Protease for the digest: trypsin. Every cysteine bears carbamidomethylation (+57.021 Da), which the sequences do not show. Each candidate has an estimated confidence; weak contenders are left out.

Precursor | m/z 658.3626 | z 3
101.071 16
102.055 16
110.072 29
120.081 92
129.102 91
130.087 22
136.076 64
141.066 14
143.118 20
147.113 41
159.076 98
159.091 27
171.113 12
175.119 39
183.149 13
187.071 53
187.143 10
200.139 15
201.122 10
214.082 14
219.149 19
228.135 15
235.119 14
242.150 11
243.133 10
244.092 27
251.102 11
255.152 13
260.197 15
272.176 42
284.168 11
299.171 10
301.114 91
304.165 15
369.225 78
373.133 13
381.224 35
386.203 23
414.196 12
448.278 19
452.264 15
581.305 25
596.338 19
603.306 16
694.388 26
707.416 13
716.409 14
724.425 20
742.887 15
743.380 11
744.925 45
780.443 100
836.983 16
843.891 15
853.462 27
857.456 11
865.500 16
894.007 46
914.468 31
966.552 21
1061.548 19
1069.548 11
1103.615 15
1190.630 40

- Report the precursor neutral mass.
  1972.066 Da, found by subtracting 1.00728 from the m/z and multiplying the difference by 3.

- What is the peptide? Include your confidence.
  #1 DAGGIAGLKSHLEYLSTLK, 99%

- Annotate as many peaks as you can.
  y14++ at 780.443, a2 at 159.076, y1-H2O at 129.102, b4 at 301.114, immonium Y at 136.076, b2 at 187.071, y17++ at 894.007, y13++ at 744.925, y5-H2O++ at 272.176, y1 at 147.113, y10 at 1190.630, immonium H at 110.072, b3 at 244.092, y7 at 853.462, a5 at 386.203, y1-NH3 at 130.087, y8 at 966.552, int. GI-CO at 143.118, y6 at 724.425, y4 at 448.278, y17+++ at 596.338, y15++ at 836.983, immonium E at 102.055, y16++ at 865.500, int. GGI at 228.135, y9 at 1103.615, y2 at 260.197, y12++ at 716.409, y12-H2O++ at 707.416, b5 at 414.196, int. GI at 171.113, b17++ at 857.456, int. GIA at 242.150, int. LS at 201.122, int. AGGI at 299.171, int. LE at 243.133